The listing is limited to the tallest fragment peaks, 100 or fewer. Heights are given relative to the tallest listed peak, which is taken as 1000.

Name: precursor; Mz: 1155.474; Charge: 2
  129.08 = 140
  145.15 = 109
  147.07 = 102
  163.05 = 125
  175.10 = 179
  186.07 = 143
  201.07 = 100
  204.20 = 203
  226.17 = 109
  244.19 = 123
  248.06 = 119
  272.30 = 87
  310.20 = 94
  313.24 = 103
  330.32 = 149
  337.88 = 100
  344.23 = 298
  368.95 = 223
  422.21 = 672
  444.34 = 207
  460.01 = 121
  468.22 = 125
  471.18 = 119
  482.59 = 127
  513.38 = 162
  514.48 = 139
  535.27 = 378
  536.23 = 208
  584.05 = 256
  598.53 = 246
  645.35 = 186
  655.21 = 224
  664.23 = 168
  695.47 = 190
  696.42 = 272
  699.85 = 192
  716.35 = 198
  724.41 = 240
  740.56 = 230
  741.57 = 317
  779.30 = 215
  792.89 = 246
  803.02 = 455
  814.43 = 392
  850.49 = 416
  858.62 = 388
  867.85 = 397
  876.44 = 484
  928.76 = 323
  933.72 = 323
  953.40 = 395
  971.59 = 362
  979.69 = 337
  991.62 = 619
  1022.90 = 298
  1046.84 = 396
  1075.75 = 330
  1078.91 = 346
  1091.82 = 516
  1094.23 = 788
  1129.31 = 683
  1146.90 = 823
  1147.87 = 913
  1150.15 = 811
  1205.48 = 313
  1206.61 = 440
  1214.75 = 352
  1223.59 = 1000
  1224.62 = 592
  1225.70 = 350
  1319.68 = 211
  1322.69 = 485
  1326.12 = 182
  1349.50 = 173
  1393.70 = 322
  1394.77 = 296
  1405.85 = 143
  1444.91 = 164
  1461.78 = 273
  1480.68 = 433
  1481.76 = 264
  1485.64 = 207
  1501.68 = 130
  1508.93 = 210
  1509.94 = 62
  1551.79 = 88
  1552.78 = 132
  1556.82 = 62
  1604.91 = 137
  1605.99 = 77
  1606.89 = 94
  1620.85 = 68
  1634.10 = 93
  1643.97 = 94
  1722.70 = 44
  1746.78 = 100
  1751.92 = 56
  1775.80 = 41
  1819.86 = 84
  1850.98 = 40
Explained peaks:
| m/z | ion |
|---|---|
| 175.10 | y1 |
| 422.21 | y3 |
| 535.27 | y4 |
| 664.23 | y5 |
| 850.49 | y7 |
| 979.69 | y8 |
| 1094.23 | y9 |
| 1223.59 | y10 |
| 1322.69 | y11 |
| 1393.70 | y12 |
| 1480.68 | y13 |
| 1551.79 | y14 |
| 330.32 | b3 |
| 444.34 | b4 |
| 645.35 | b6 |
| 1775.80 | b17 |
| 244.19 | y2-H2O |
| 513.38 | b5-H2O |
| 1146.90 | precursor-H2O²⁺ |
| 1224.62 | y10 isotope |
| 1394.77 | y12 isotope |
| 1481.76 | y13 isotope |
Candidate: EEANSNNASAVEDEDAEIC[+57.0215]SR, 98%
Mods: carbamidomethylation on C19 | Elemental formula: C88H140N28O43S | Matched intensity: 31% | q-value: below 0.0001 | Precursor neutral mass: 2308.933 Da | Order not shown by the fragments: E1-A3, S5-N6, D15-A16, C19-S20

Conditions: Material from Arabidopsis thaliana was analysed. Recorded for this sample: material: seedlings; time: 10 days old. The protein sample was treated with trypsin for digestion. Acquisition instrument: Orbitrap Fusion. Fragment m/z values are accurate only to about 0.5.